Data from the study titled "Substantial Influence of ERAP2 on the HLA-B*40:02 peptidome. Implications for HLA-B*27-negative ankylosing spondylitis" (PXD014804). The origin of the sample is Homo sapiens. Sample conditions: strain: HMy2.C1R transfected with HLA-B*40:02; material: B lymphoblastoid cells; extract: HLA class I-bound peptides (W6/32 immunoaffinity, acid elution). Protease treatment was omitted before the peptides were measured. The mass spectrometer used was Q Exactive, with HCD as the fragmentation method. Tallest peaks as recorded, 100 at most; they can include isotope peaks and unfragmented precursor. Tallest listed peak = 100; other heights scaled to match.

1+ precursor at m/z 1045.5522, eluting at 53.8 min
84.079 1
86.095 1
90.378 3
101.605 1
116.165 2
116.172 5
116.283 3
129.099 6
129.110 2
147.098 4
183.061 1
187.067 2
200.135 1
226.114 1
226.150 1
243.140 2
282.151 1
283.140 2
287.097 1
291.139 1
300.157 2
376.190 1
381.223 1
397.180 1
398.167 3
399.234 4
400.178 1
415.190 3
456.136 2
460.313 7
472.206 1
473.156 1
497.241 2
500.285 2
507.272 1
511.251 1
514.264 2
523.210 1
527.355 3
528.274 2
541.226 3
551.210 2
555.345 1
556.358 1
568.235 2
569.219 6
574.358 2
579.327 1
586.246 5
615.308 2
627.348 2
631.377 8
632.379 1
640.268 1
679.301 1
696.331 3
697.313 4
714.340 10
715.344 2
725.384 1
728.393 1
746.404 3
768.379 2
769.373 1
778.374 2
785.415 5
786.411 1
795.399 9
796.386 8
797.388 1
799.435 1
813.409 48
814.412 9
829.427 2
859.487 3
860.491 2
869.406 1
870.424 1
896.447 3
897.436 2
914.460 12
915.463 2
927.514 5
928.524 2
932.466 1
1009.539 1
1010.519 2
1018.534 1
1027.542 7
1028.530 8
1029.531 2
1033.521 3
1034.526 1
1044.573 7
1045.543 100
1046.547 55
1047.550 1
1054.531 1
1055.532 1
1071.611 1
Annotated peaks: 460.313 y4, 574.358 y5 +N, 631.377 y6 +G, 746.404 y7 +D, 859.487 y8 +I, 300.157 b3 +GEI, 472.206 b5 +DG, 586.246 b6 +N, 714.340 b7 +K, 813.409 b8 +V, 914.460 b9 +T, 728.393 y7-H2O, 568.235 b6-H2O, 569.219 b6-NH3, 696.331 b7-H2O, 697.313 b7-NH3, 795.399 b8-H2O, 796.386 b8-NH3, 896.447 b9-H2O, 897.436 b9-NH3, 785.415 a8, 1027.542 prec-H2O, 1028.530 prec-NH3, 287.097 int. DGN, 399.234 int. GNKV, 86.095 Imm-L/I, 632.379 y6 iso1, 715.344 b7 iso1, 786.411 a8 iso1, 797.388 b8-NH3 iso1, 814.412 b8 iso1, 860.491 y8 iso1, 915.463 b9 iso1, 1029.531 prec-NH3 iso1
Matches:
* GEIDGNKVTL - 0.99
Mods: none; Matched intensity: 41%; Backbone bonds with an ion: 8 of 9; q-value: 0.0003; Source protein: Nucleolin (NCL, P19338); Position in protein: 633-642; Protein's organism: Homo sapiens; Residues whose order the peaks leave open: G1-E2